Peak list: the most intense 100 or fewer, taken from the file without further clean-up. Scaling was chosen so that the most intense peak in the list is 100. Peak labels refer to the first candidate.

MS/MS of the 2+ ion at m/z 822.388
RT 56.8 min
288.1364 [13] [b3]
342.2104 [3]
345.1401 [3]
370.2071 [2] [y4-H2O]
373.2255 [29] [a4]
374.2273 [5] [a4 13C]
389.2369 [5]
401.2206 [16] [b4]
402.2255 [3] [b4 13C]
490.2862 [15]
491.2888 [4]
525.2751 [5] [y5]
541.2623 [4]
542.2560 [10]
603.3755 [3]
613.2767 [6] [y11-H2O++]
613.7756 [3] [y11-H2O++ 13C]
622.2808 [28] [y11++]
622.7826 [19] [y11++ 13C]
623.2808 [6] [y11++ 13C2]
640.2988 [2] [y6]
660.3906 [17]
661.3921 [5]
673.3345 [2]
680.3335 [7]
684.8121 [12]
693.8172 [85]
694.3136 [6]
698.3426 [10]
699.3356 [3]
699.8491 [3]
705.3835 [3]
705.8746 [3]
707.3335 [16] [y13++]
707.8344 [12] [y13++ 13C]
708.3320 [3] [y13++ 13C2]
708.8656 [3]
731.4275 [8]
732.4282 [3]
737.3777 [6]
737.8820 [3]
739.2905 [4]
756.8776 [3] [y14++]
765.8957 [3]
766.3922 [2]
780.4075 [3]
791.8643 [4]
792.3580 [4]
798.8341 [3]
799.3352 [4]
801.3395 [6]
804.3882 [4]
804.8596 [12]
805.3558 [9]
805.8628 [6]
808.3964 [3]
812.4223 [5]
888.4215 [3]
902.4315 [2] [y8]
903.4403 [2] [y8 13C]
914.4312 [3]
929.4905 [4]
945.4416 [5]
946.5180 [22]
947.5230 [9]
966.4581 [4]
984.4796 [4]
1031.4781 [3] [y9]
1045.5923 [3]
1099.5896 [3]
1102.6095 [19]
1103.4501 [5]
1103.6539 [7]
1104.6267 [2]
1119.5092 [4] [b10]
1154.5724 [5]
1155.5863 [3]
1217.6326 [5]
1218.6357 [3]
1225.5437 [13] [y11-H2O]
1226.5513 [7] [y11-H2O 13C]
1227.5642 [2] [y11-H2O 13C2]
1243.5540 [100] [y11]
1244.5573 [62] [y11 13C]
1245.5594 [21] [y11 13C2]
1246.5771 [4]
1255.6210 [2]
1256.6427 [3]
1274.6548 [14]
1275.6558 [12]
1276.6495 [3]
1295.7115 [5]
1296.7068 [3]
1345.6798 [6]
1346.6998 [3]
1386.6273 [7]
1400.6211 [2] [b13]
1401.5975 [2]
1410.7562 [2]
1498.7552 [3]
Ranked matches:
1. MVGIPDQ[Deamidated]YVDHGSPK	very high, 99%
Modified residues: deamidation on Q7
Stretches of unproven order: P5-D6, Y8-V9, H11-S13, P14-K15

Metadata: The proteins underwent trypsin digestion. Fragmentation was carried out by CID, with LTQ Orbitrap Velos as the instrument.